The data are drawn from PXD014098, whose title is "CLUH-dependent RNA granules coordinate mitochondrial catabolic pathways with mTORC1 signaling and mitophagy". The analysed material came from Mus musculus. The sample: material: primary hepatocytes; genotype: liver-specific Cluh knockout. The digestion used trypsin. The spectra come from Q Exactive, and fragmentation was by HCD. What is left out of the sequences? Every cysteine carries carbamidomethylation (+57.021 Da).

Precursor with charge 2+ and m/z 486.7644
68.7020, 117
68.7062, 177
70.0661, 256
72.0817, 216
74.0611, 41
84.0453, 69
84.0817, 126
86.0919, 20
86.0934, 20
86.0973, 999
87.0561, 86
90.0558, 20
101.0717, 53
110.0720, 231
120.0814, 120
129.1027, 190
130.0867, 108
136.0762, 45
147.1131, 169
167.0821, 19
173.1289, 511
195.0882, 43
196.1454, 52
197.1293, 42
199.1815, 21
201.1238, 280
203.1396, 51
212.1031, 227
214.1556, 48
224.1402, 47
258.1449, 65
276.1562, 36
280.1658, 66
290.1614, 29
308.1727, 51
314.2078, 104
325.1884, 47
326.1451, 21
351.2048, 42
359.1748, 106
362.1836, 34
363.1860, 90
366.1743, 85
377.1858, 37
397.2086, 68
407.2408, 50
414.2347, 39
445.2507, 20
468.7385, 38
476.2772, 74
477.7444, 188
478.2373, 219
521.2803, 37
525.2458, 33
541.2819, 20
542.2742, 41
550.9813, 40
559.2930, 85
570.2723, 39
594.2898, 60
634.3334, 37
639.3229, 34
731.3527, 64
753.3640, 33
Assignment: TVLMNPNIA - 85%
Modifications: none; Monoisotopic mass: 971.5110 Da; Precursor mass error: +3.3 ppm; Cleavages seen: 6 of 8; Species: Mus musculus; Specificity: one end was not made by the enzyme; Stretches of unproven order: T1-V2, P6-N7
Fragment matches:
ion	m/z
y1 +A	90.06
y2 +I	203.14
y4 +PN	414.23
b2 +TV	201.12
b3 +L	314.21
b4 +M	445.25
b5 +N	559.29
y4-NH3	397.21
b5-H2O	541.28
b6-NH3	639.32
b7-NH3	753.36
a1	74.06
a2	173.13
int. NP	212.10
int. PNI	325.19
int. NPN	326.15
int. LMN	359.17
P immonium	70.07
V immonium	72.08
L/I immonium	86.10
N immonium	87.06